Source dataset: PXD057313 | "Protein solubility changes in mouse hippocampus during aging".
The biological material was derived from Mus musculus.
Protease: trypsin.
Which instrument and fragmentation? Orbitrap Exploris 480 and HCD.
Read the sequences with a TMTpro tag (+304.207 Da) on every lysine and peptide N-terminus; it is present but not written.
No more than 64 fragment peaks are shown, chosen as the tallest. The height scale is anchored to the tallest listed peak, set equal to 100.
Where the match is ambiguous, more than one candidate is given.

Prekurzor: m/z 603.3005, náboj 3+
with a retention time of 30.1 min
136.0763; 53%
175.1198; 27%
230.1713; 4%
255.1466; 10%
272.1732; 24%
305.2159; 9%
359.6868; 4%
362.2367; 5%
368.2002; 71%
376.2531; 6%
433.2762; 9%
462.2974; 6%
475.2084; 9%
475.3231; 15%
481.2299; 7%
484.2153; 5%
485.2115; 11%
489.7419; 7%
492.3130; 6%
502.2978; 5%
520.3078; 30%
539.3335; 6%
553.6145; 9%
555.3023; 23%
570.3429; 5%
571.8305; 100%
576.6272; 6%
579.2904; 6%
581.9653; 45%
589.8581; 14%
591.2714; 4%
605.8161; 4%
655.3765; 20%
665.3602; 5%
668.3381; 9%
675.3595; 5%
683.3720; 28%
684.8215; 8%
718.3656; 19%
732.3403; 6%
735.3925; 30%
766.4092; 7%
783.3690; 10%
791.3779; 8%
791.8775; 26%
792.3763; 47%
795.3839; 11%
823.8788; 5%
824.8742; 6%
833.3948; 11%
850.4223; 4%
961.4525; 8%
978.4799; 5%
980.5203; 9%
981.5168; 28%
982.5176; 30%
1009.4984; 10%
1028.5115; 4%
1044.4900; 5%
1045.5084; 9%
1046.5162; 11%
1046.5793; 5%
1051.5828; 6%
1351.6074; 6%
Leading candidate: AGSYM[Oxidation]QDYGSRPR [confident]
PTMs: oxidation on M5
Chemical formula: C70[13C]7H119N21[15N]2O25S
Share of listed intensity explained: 51%
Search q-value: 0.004
Source protein: Huntingtin-associated protein 1 (Hap1, O35668)
Protein positions: 378-390
Residues whose order the peaks leave open: Y8-R11
Marked peaks:
* 175.1198 = y1
* 272.1732 = y2
* 735.3925 = y6
* 368.2002 = y6++
* 850.4223 = y7
* 978.4799 = y8
* 489.7419 = y8++
* 376.2531 = b1
* 433.2762 = b2
* 520.3078 = b3
* 683.3720 = b4
* 255.1466 = y2-NH3
* 555.3023 = y5-NH3
* 718.3656 = y6-NH3
* 359.6868 = y6-NH3++
* 833.3948 = y7-NH3
* 961.4525 = y8-NH3
* 481.2299 = y8-NH3++
* 502.2978 = b3-H2O
* 665.3602 = b4-H2O
* 766.4092 = b5-CH4SO
* 1009.4984 = b7-CH4SO
* 492.3130 = a3
* 655.3765 = a4
* 581.9653 = parent-CH4SO+++
* 136.0763 = imm. Y
* 305.2159 = whole tag